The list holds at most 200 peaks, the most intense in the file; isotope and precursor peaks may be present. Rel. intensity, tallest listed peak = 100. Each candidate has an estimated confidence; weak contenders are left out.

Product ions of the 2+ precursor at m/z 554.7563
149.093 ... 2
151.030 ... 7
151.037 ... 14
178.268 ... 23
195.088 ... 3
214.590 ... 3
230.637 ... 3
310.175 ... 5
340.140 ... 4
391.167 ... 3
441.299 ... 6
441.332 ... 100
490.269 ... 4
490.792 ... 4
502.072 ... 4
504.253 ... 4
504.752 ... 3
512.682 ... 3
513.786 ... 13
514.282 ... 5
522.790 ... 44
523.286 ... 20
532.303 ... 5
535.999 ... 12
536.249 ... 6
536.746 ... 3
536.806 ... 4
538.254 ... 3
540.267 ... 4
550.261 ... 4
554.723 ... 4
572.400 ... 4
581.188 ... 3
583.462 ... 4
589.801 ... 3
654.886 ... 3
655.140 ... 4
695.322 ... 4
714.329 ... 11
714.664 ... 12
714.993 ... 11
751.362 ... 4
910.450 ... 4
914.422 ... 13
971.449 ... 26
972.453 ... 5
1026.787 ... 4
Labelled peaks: b2+ (195.088) | y2+ (310.175) | b3-H2O+ (340.140) | b7-H2O++ (391.167) | y4-H2O+ (490.269) | y6+ (751.362) | y7+ (914.422) | y8+ (971.449) | y8+ M+1 (972.453)
Candidate peptides: {"HGYENPTYK": "85%"}
Modified residues: none
Formula: C50H69N13O16
Calculated monoisotopic mass: 1107.4985 Da
Explained intensity: 15%
From protein: Amyloid beta precursor like protein 2 (APLP2, Q06481)
Protein positions: 748-756
Residues whose order the peaks leave open: E4-T7, Y8-K9

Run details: Sample species: Homo sapiens. The sample: extract: HLA ligand immunoaffinity purification; method: Orbitrap Fusion Lumos DDA. Data were acquired on peptides that had not been treated with a protease. MS2 fragmentation method: CID.